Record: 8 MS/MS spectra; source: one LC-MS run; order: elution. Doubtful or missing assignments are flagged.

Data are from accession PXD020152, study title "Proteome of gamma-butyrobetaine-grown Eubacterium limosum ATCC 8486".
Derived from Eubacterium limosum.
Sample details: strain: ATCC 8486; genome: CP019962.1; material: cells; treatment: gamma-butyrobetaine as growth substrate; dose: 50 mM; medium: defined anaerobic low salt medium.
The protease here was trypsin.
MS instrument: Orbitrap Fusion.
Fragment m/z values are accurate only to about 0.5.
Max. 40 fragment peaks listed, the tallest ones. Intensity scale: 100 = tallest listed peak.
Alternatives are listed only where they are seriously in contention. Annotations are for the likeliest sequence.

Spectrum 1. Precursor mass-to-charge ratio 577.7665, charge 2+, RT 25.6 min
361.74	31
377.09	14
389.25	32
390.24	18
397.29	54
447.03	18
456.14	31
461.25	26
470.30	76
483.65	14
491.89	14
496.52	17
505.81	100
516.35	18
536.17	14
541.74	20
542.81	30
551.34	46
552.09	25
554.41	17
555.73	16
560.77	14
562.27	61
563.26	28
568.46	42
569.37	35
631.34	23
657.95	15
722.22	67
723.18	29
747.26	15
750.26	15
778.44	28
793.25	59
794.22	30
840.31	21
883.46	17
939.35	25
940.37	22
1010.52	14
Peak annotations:
* 568.46 = p-H2O^2+
* 778.44 = y6
* 631.34 = y5
* 516.35 = y4
* 750.26 = b7-NH3
* 377.09 = b4
Leading candidate: FGGDFDQNVR [high]
PTMs: none | Formula: C50H71N15O17 | Precursor error: +2.8 ppm | Bonds covered: 3 of 9 | Precursor neutral mass: 1153.518 Da

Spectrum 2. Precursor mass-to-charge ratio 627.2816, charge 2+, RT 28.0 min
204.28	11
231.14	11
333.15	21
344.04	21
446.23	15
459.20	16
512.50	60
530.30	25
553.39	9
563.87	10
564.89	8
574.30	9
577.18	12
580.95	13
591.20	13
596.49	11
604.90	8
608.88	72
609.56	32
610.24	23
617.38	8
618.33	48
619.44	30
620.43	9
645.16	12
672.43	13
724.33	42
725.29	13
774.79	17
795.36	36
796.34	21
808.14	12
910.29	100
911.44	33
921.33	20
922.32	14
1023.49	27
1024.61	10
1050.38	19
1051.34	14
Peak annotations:
* 910.29 = y8
* 512.50 = y9^2+
* 618.33 = p-H2O^2+
* 724.33 = y6
* 795.36 = y7
* 911.44 = y8 isotope
* 1023.49 = y9
* 530.30 = b5
* 333.15 = y3
* 796.34 = y7 isotope
* 344.04 = b3
* 921.33 = b8
* 1050.38 = b9
* 459.20 = b4
* 446.23 = y4
* 922.32 = b8 isotope
* 1051.34 = b9 isotope
* 725.29 = y6 isotope
* 808.14 = b7
* 645.16 = b6
* 231.14 = b2
* 1024.61 = y9 isotope
Leading candidate: DDIDADYLEGK [very high]
PTMs: none | Formula: C53H80N12O23 | Precursor error: +2.2 ppm | Bonds covered: 8 of 10 | Precursor neutral mass: 1252.549 Da

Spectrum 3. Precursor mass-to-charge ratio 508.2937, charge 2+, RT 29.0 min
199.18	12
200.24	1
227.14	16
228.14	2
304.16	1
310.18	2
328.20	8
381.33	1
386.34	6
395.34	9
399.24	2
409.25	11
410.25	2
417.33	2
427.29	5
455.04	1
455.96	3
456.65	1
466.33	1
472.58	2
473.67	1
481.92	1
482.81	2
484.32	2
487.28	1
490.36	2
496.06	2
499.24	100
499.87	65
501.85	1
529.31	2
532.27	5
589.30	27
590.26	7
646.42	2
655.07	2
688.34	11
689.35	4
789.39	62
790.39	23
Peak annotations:
* 499.24 = p-H2O^2+
* 789.39 = y7
* 589.30 = y5
* 790.39 = y7 isotope
* 227.14 = b2
* 199.18 = a2
* 688.34 = y6
* 409.25 = b4-H2O
* 395.34 = y7^2+
* 328.20 = b3
* 590.26 = y5 isotope
* 386.34 = y7-H2O^2+
* 427.29 = b4
* 532.27 = y4
* 689.35 = y6 isotope
* 410.25 = b4-H2O isotope
Leading candidate: LLTVGDLER [very high]
PTMs: none | Formula: C44H78N12O15 | Precursor error: +1.9 ppm | Bonds covered: 4 of 8 | Precursor neutral mass: 1014.573 Da

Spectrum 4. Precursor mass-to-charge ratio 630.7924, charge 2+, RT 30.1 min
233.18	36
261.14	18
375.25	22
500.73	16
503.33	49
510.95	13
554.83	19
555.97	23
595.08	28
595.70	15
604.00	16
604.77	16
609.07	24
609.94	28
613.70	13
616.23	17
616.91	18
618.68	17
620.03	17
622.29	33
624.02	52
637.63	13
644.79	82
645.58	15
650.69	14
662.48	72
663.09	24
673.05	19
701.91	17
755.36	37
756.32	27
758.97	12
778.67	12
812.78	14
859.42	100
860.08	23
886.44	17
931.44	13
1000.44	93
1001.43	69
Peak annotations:
* 1000.44 = y9
* 1001.43 = y9 isotope
* 755.36 = y7
* 233.18 = a2
* 375.25 = b3
* 261.14 = b2
* 886.44 = y8
* 500.73 = y9^2+
Leading candidate: FINMEGYMAGK [high]
PTMs: none | Formula: C56H85N13O16S2 | Precursor error: +1.9 ppm | Bonds covered: 3 of 10 | Precursor neutral mass: 1259.570 Da

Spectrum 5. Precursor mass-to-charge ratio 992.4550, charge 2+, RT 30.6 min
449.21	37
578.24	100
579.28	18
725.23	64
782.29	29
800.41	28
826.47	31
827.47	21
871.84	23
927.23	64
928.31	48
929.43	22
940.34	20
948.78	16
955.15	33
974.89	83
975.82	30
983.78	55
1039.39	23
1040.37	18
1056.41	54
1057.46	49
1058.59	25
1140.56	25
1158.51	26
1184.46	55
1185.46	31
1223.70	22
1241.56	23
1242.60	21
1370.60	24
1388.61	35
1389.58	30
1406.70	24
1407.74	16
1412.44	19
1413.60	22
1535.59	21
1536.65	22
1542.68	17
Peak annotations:
* 578.24 = y4
* 725.23 = y5
* 927.23 = y7
* 1184.46 = y9
* 983.78 = p-H2O^2+
* 1056.41 = y8
* 928.31 = y7 isotope
* 449.21 = y3
* 1388.61 = b12-H2O
* 1185.46 = y9 isotope
* 826.47 = y6
* 1389.58 = b12-H2O isotope
* 782.29 = b7-H2O
* 800.41 = b7
* 1158.51 = b10
* 1140.56 = b10-H2O
* 1406.70 = b12
* 1241.56 = b11-H2O
* 871.84 = y14^2+
* 1039.39 = y8-NH3 or b9-H2O
* 1536.65 = b13 isotope
* 1242.60 = b11-H2O isotope
* 1535.59 = b13
* 827.47 = y6 isotope
* 1412.44 = y11
* 579.28 = y4 isotope
* 1407.74 = b12 isotope
Leading candidate: EITVEEVQETTFENC[Carbamidomethyl]R [very high]
PTMs: carbamidomethylation on C15 | Formula: C82H130N22O33S | Precursor error: +3.2 ppm | Bonds covered: 9 of 15 | Precursor neutral mass: 1982.895 Da

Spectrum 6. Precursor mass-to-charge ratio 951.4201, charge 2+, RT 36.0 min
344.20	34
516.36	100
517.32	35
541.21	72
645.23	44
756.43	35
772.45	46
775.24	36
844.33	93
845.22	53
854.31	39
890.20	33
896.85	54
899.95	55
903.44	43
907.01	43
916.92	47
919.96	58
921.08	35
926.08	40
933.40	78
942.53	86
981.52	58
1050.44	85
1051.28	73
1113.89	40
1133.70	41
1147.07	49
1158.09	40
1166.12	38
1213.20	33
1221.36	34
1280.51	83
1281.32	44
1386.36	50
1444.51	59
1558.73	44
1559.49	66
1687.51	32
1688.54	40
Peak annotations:
* 516.36 = y4
* 844.33 = y13^2+
* 942.53 = p-H2O^2+
* 1050.44 = y8
* 1280.51 = y10
* 1386.36 = b11
* 1558.73 = y12
* 645.23 = y5
* 1281.32 = y10 isotope
* 903.44 = y7
* 1688.54 = y13 isotope
* 517.32 = y4 isotope
* 344.20 = b3
* 1687.51 = y13
Leading candidate: TIEDYDDFEEELLDR [very high]
PTMs: none | Formula: C82H120N18O34 | Precursor error: +2.2 ppm | Bonds covered: 7 of 14 | Precursor neutral mass: 1900.826 Da

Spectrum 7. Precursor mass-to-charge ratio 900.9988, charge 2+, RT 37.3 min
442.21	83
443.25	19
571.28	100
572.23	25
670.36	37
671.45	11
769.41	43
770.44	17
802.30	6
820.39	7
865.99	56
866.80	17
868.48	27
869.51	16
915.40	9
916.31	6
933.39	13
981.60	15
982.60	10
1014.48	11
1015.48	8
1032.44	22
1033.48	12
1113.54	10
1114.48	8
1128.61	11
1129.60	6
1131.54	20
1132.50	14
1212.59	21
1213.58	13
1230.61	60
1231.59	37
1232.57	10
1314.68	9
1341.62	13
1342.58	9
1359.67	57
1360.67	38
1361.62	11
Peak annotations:
* 571.28 = y5
* 442.21 = y4
* 1230.61 = b13
* 1359.67 = b14
* 769.41 = y7
* 1360.67 = b14 isotope
* 670.36 = y6
* 1231.59 = b13 isotope
* 868.48 = y8
* 572.23 = y5 isotope
* 1032.44 = b11
* 1212.59 = b13-H2O
* 1131.54 = b12
* 443.25 = y4 isotope
* 770.44 = y7 isotope
* 869.51 = y8 isotope
* 981.60 = y9
* 1132.50 = b12 isotope
* 1341.62 = b14-H2O
* 1213.58 = b13-H2O isotope
* 933.39 = b10
* 1033.48 = b11 isotope
* 1014.48 = b11-H2O
* 671.45 = y6 isotope
* 1128.61 = y10
* 1113.54 = b12-H2O
* 982.60 = y9 isotope
* 1342.58 = b14-H2O isotope
* 1314.68 = y12
* 915.40 = b10-H2O
* 1015.48 = b11-H2O isotope
* 1114.48 = b12-H2O isotope
* 820.39 = b9
* 1129.60 = y10 isotope
* 802.30 = b9-H2O
* 916.31 = b10-H2O isotope
Leading candidate: GTASAVDAFIVVVEPGIR [high]
PTMs: none | Formula: C81H133N21O25 | Precursor error: +2.7 ppm | Bonds covered: 8 of 17 | Precursor neutral mass: 1799.983 Da

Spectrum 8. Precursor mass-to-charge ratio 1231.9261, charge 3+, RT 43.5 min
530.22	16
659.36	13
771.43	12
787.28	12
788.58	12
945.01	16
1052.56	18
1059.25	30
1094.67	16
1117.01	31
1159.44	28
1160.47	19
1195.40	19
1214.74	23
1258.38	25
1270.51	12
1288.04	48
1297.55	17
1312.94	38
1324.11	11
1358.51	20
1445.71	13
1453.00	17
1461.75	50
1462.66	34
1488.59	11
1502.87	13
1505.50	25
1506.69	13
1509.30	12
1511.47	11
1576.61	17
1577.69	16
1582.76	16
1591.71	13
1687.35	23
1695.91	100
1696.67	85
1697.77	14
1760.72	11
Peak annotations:
* 1695.91 = b30^2+
* 1461.75 = y26^2+
* 1117.01 = y20^2+
* 1059.25 = b19^2+
* 1159.44 = y10
* 1505.50 = y13
* 1687.35 = b30-H2O^2+
* 1358.51 = y12
* 1160.47 = y10 isotope
* 1576.61 = y14
* 945.01 = y17^2+
* 1577.69 = y14 isotope
* 1582.76 = b28^2+
* 530.22 = y5
* 659.36 = y6
* 1591.71 = b14
* 1506.69 = y13 isotope
* 1270.51 = y11-NH3
* 1509.30 = b27-H2O^2+
* 787.28 = y7
* 1511.47 = y27^2+
* 1324.11 = y24^2+
* 1488.59 = y13-NH3
* 1760.72 = b32^2+
Leading candidate: TEDVDLVFEDDAIETLAQIAFAQNEEQENIGAR [moderate]; else TEDVNLVFEDDAIETLAQIAFAQNEEQENIGAR as its M+1 isotope [very low]
Precursor neutral mass: 3692.756 Da